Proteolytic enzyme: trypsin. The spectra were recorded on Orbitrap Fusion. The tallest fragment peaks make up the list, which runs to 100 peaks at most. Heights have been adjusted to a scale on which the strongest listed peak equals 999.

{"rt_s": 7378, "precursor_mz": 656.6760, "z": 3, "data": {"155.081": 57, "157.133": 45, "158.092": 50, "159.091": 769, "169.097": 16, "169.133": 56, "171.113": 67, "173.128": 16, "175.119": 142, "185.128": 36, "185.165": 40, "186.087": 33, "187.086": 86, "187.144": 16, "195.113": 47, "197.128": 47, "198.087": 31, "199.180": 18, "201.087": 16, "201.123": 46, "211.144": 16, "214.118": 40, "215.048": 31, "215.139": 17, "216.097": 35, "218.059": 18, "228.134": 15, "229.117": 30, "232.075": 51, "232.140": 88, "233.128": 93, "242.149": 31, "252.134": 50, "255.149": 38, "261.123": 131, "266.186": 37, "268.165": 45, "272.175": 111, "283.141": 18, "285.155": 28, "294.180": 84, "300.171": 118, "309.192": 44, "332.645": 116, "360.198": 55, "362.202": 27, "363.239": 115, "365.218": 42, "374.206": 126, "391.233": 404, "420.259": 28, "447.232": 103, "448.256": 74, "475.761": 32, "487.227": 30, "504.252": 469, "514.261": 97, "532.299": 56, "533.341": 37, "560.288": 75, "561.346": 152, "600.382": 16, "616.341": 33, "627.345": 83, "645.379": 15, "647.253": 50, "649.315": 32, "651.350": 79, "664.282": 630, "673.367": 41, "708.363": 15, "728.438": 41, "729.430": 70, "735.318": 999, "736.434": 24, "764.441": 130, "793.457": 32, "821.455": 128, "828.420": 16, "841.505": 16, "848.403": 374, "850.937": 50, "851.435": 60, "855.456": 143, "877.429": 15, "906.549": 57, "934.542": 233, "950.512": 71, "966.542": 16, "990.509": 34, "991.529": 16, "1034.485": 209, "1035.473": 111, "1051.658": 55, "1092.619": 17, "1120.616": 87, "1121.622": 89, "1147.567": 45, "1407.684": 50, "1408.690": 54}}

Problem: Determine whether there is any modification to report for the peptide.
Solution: Yes - carbamidomethylation on C13.

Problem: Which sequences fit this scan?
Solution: LGPPPVPYLWLAC[+57.0215]GSQGR [firm, 99%]

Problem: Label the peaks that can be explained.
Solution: internal GP 155.081 | internal LA-CO 157.133 | y1-NH3 158.092 | immonium W 159.091 | internal PV-CO 169.133 | b2 171.113 | y1 175.119 | internal LA 185.128 | internal QG 186.087 | internal PP 195.113 | internal PV 197.128 | internal SQ-H2O 198.087 | internal SQ 216.097 | internal C[+57.0215]G 218.059 | internal AC[+57.0215] 232.075 | y2 232.140 | internal PY-CO 233.128 | internal GPP 252.134 | internal PY 261.123 | b3 268.165 | internal LW-CO 272.175 | internal PPV 294.180 | internal LW 300.171 | y6²⁺ 332.645 | y3 360.198 | b4 365.218 | internal PYL 374.206 | internal PPPV 391.233 | y4 447.232 | y5-NH3 487.227 | y5 504.252 | internal PYLW 560.288 | y6-NH3 647.253 | internal PPPVPY 651.350 | y6 664.282 | internal PYLWL 673.367 | y7 735.318 | a8 793.457 | b8 821.455 | y8 848.403 | y15²⁺ 850.937 | y15²⁺ 13C 851.435 | a9 906.549 | b9 934.542 | y9 1034.485 | a10 1092.619 | b10 1120.616 | b10 13C 1121.622 | y10 1147.567 | y12 1407.684 | y12 13C 1408.690

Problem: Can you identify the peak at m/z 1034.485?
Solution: The signal at m/z 1034.485 corresponds to y9, namely the last 9 residues (WLACGSQGR), charge 1+.

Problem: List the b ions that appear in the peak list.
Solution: b2, b3, b4, b8, b9 and b10.